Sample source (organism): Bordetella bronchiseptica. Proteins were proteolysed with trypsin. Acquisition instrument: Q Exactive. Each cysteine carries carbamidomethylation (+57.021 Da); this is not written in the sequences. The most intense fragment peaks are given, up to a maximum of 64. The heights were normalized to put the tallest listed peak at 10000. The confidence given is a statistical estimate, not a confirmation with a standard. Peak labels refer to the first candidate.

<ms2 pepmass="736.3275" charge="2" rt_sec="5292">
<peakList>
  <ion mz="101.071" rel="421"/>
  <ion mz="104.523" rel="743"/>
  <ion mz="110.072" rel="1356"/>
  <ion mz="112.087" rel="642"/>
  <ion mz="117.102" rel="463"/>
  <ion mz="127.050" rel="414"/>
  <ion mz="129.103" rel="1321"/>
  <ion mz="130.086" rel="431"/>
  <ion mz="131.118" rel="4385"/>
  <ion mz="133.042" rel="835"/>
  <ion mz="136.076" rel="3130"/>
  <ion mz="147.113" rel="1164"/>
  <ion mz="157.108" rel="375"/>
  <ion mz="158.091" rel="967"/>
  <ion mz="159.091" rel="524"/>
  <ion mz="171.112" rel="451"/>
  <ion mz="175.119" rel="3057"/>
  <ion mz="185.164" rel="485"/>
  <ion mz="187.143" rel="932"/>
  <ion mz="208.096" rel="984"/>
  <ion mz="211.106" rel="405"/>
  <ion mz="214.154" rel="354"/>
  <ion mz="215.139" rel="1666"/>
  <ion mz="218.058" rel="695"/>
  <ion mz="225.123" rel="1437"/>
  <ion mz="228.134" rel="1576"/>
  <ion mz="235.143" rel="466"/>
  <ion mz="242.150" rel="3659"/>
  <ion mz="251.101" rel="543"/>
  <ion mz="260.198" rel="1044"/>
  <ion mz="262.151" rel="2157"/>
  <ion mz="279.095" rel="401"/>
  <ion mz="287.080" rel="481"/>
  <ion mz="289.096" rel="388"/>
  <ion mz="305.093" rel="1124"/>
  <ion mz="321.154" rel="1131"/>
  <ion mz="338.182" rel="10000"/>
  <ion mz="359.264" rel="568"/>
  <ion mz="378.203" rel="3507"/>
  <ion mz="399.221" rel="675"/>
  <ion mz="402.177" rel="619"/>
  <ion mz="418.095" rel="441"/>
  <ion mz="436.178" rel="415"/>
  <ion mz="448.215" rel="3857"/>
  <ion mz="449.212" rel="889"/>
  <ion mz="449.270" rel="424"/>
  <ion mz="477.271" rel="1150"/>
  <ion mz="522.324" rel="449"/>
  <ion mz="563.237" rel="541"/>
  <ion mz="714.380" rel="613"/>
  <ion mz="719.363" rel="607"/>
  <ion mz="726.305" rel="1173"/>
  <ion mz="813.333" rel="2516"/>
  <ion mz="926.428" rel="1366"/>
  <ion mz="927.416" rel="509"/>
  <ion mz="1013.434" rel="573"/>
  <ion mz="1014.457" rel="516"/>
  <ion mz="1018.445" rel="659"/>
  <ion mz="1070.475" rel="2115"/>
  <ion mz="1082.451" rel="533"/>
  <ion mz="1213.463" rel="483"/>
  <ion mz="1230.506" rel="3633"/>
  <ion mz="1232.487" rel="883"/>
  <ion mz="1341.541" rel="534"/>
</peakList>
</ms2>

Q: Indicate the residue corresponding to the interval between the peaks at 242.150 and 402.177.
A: For a gap of 160.027, the match is cysteine (C) with carbamidomethylation, with residue mass 160.031.

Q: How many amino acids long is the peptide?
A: Length: 13 residues.

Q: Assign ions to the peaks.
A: 101.071 (immonium Q), 112.087 (immonium R-NH3), 133.042 (immonium C(cam)), 136.076 (immonium Y), 157.108 (y1-H2O+), 158.091 (y1-NH3+), 175.119 (y1+), 214.154 (a2+), 225.123 (b2-NH3+), 242.150 (b2+), 262.151 (y2+), 287.080 (internal CGS-H2O), 305.093 (internal CGS), 402.177 (b3+), 448.215 (y4+), 563.237 (y5+), 726.305 (y6+), 813.333 (y7+), 926.428 (y8+), 1070.475 (y10+), 1230.506 (y11+), 1341.541 (y12-NH3+)

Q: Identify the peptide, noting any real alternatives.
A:
1. LQCGSLSYDGESR (high, 99%)

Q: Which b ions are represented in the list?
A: b2 and b3.